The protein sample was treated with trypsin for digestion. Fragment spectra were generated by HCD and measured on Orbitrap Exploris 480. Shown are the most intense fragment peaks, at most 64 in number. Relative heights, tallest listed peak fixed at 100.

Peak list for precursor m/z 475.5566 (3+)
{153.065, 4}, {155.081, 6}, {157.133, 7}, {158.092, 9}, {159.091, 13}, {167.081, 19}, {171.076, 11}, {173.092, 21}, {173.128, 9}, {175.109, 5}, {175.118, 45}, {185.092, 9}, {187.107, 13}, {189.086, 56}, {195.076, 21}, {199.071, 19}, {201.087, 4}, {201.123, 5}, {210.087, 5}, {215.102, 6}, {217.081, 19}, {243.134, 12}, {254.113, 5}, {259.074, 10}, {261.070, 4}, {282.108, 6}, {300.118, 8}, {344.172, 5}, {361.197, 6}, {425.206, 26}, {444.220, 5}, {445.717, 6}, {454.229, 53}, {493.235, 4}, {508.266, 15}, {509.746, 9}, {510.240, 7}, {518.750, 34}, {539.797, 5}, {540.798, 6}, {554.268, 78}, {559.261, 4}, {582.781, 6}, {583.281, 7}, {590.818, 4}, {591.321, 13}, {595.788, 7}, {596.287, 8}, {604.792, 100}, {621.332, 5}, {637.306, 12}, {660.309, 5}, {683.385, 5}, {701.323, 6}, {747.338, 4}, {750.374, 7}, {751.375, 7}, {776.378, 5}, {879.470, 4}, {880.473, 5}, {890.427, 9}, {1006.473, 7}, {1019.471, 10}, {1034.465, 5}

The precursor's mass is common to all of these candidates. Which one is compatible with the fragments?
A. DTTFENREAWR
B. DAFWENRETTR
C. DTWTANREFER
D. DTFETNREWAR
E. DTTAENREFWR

Answer E: DTTAENREFWR.

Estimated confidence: confident, 99%
Fragment matches: TA-H2O internal 155.081, y1-NH3 158.092, immonium W 159.091, TA internal 173.092, y1 175.118, a2 189.086, b2-H2O 199.071, AE internal 201.087, b2 217.081, b3-H2O 300.118, y2-NH3 344.172, y2 361.197, y6-NH3(2+) 445.717, y6(2+) 454.229, y3 508.266, y7-H2O(2+) 509.746, y7-NH3(2+) 510.240, y7(2+) 518.750, y8(2+) 554.268, y9-H2O(2+) 595.788, y9-H2O(2+) M+1 596.287, y9(2+) 604.792, y4 637.306, y5-NH3 776.378, y6-NH3 890.427, y7-NH3 1019.471